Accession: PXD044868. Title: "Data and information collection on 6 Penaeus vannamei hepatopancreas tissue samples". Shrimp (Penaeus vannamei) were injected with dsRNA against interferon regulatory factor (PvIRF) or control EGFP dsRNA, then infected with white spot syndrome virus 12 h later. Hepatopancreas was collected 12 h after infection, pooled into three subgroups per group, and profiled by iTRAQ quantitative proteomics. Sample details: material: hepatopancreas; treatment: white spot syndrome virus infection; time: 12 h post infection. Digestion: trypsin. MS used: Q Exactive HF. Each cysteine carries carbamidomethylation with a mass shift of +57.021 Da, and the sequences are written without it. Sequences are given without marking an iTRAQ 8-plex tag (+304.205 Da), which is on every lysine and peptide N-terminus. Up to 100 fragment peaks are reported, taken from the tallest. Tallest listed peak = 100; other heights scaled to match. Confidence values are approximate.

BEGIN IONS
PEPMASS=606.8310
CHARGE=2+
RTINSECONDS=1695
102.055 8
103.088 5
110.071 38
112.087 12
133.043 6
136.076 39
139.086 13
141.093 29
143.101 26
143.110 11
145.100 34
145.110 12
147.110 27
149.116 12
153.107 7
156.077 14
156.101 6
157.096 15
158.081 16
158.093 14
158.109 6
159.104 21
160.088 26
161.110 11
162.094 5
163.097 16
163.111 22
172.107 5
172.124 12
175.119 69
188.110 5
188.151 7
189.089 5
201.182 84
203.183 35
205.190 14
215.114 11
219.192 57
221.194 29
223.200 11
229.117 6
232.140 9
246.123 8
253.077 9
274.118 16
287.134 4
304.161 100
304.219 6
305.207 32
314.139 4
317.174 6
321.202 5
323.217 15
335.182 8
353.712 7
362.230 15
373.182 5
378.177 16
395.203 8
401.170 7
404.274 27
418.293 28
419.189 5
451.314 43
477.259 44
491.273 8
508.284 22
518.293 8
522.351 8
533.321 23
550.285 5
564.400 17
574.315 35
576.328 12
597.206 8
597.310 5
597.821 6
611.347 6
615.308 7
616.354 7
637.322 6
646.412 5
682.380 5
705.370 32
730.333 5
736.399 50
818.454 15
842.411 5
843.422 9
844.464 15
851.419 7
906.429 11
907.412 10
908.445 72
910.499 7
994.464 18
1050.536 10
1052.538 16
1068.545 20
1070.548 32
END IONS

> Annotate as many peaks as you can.
  175.119 y1
  232.140 y2
  395.203 y3
  508.284 y4
  637.322 y5
  736.399 y6
  851.419 y7
  362.230 b1
  477.259 b2
  576.328 b3
  705.370 b4
  818.454 b5
  158.093 y1-NH3
  215.114 y2-NH3
  378.177 y3-NH3
  597.821 precursor-H2O++
  102.055 imm(E)
  112.087 imm(R-NH3)
  136.076 imm(Y)

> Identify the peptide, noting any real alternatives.
1) GDVEIYGR (prob. 0.99)

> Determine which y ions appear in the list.
y1, y2, y3, y4, y5, y6 and y7.